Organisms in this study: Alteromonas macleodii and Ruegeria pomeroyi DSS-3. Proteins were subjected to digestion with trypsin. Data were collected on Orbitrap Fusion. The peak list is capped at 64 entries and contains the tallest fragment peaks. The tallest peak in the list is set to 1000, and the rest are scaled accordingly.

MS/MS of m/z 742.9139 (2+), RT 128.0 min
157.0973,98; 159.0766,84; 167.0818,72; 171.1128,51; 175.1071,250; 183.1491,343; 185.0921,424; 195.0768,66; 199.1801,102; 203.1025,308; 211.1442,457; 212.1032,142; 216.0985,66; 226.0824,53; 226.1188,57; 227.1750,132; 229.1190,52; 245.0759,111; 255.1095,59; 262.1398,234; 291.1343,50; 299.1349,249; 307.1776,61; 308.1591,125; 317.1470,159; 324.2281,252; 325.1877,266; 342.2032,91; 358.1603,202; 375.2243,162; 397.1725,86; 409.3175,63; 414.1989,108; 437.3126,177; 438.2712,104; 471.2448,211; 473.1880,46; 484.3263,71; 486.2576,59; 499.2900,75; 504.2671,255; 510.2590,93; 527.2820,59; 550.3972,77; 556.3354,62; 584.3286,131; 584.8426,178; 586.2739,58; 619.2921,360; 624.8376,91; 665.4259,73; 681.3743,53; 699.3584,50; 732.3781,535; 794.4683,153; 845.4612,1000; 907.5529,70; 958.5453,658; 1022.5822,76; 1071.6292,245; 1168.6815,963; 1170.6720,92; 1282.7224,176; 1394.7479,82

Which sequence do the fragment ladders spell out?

For the precursor at m/z 742.9139 in charge state 2+, the neutral mass is 1483.813 Da.

From the C-terminus, the y series, with water plus one proton (19.018) as its origin:
y2 262.1398: +243.1220 = a gap that fits D + K, or R + S (order open)
y3 375.2243: +113.0845 = L/I
y4 504.2671: +129.0428 = E
y5 619.2921: +115.0250 = D
y6 732.3781: +113.0860 = L/I
y7 845.4612: +113.0831 = L/I
y8 958.5453: +113.0841 = L/I
y9 1071.6292: +113.0839 = L/I
y10 1168.6815: +97.0523 = P
y11 1282.7224: +114.0409 = N
Going from the last y ion to the whole peptide (MH+): 202.10 = a mass that would fit T + T

The b ladder begins at 1.007 (a proton) and is read from the N-terminus:
b2 203.1025: +202.0952 = a gap that fits A + M, or T + T (order open)
b3 317.1470: +114.0445 = N
b4 414.1989: +97.0519 = P
b5 527.2820: +113.0831 = L/I

Partial sequence: [202.0952 Da]NPLLLLDEL[243.1220 Da]. L = Leu or Ile.

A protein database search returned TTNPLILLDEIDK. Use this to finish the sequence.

Gap 202.0952 -> TT (202.095)
Gap 243.1220 -> DK (243.122)
Whole peptide: calculated 1483.813 Da, measured 1483.813.

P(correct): 0.99
Marked peaks: 175.1071 a2, 183.1491 int PL-CO, 185.0921 b2-H2O, 199.1801 int LI-CO, 203.1025 b2, 211.1442 int PL, 212.1032 int NP, 216.0985 int TN, 227.1750 int LI, 229.1190 int LD, 245.0759 int DE, 262.1398 y2, 299.1349 b3-H2O, 317.1470 b3, 324.2281 int PLI, 325.1877 int NPL, 342.2032 int LLD, 358.1603 int LDE, 375.2243 y3, 397.1725 b4-NH3, 414.1989 b4, 437.3126 int PLIL, 438.2712 int NPLI, 471.2448 int LLDE, 473.1880 int DEID, 486.2576 y4-H2O, 499.2900 a5, 504.2671 y4, 510.2590 b5-NH3, 527.2820 b5, 550.3972 int PLILL, 584.8426 y10++, 619.2921 y5, 665.4259 int PLILLD, 732.3781 y6, 845.4612 y7, 958.5453 y8, 1071.6292 y9, 1168.6815 y10, 1282.7224 y11